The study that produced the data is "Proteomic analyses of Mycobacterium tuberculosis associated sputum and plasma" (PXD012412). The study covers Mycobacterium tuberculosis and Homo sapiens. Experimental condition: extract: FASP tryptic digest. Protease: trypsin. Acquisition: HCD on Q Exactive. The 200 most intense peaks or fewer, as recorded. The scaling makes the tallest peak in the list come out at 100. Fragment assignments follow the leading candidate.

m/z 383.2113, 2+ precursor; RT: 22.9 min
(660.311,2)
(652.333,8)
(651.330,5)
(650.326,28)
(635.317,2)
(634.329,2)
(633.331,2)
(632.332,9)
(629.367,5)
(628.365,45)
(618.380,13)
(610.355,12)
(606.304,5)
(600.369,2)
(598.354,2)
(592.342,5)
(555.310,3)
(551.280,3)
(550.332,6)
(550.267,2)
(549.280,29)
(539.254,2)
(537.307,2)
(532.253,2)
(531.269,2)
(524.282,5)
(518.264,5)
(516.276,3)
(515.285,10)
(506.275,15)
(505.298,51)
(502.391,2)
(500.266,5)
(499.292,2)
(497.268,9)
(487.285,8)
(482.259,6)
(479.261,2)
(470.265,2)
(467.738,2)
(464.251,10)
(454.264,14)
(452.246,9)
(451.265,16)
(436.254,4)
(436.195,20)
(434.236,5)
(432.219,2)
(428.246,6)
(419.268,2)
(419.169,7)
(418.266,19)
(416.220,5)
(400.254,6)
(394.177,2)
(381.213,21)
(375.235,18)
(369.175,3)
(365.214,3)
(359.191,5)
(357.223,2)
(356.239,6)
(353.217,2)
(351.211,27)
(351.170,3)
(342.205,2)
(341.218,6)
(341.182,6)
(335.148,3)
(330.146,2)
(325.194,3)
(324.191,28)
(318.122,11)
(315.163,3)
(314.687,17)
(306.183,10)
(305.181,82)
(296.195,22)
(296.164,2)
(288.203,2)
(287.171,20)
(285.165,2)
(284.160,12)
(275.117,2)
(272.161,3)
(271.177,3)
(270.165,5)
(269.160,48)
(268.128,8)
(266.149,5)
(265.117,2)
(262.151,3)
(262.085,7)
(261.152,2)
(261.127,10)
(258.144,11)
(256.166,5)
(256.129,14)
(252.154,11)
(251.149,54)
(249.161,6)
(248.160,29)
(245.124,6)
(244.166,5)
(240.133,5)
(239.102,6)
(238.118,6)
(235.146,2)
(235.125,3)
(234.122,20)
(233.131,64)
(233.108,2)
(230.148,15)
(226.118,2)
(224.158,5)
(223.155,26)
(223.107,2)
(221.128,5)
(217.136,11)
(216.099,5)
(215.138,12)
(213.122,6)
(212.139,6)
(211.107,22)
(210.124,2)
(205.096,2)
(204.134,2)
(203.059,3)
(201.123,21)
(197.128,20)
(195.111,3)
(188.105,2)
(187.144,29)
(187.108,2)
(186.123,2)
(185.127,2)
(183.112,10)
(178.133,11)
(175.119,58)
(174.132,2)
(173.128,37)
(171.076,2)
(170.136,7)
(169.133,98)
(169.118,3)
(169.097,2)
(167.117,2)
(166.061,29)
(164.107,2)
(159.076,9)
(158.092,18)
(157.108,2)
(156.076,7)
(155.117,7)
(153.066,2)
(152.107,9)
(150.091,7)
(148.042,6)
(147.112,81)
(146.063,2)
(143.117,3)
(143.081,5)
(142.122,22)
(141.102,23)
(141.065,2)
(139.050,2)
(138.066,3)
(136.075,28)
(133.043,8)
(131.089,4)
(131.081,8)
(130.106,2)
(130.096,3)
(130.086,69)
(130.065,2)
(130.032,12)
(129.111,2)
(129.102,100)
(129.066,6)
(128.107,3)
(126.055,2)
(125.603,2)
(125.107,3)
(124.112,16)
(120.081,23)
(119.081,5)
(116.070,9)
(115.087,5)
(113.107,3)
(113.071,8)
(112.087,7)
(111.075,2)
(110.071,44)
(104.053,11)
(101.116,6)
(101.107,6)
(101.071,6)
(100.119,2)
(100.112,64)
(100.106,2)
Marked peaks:
y1 +K	147.11
y2 +T	248.16
y4 +GL	418.27
y5 +S	505.30
y6 +L	618.38
b2 +M[Oxidation]L	261.13
b5 +SGL	518.26
y1-H2O	129.10
y1-NH3	130.09
y2-H2O	230.15
y4-H2O	400.25
y4-NH3^2	201.12
y5-H2O	487.29
y6-H2O	600.37
b2-CH4SO	197.13
b3-CH4SO	284.16
b3-H2O	330.15
b4-CH4SO	341.18
b5-CH4SO	454.26
b6-CH4SO	555.31
a2	233.13
precursor-CH4SO^2	351.21
internal-LSG-H2O	240.13
internal-LSG	258.14
internal-GLT	272.16
internal-SGLT	359.19
immonium K	101.11
immonium M	104.05
y2+i	249.16
b3-CH4SO+i	285.17
y4+i	419.27
Candidates:
* M[Oxidation]LSGLTK 50%
* M[Oxidation]ISGITK 50%
Leucine and isoleucine cannot be told apart here.
Precursor neutral mass: 764.408 Da